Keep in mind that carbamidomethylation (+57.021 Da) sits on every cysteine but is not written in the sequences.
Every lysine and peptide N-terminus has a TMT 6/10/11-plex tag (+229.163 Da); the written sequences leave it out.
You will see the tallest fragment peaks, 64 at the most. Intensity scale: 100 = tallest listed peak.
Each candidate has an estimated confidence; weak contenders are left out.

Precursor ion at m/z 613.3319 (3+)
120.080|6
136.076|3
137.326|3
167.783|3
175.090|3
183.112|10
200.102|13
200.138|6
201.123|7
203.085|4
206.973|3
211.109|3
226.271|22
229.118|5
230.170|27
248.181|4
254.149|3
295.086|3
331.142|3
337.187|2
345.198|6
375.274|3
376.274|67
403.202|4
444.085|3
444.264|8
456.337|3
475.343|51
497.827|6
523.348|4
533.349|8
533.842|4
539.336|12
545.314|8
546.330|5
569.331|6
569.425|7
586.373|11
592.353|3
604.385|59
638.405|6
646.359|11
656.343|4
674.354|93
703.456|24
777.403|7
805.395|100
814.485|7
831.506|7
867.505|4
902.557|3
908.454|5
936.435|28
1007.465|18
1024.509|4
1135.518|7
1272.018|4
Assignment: DVTEMMAQVEVK [99%]
Chemical formula: C73[13C]8H138N16[15N]2O25S2; Calculated mass: 1836.9731 Da; Precursor error: +0.4 ppm; Intensity explained: 80%; Cleavages seen: 11 of 11; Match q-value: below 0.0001; Organism: Homo sapiens; Precursor neutral mass: 1836.974 Da; Residues the ladder does not order: none
Fragment ions:
mz,ion
175.090,MA-CO internal
183.112,VT-H2O internal
200.102,AQ internal
201.123,VT internal
203.085,MA internal
211.109,VE-H2O internal
229.118,VE internal
230.170,tag ion
331.142,MAQ internal
345.198,b1
376.274,y1
444.264,b2
475.343,y2
545.314,b3
586.373,y3-H2O
604.385,y3
646.359,a4
656.343,b4-H2O
674.354,b4
703.456,y4
777.403,a5
805.395,b5
814.485,y5-NH3
831.506,y5
902.557,y6
936.435,b6
1007.465,b7
1135.518,b8

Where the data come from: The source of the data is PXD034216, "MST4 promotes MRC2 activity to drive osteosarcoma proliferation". Sample origin: Homo sapiens. Experimental condition: strain: SaOS-2; material: osteosarcoma cells; tmt mix: MST4 overexpression and empty vector control, three replicates each. The protease here was trypsin. Spectra were acquired by HCD fragmentation; the instrument was Orbitrap Fusion.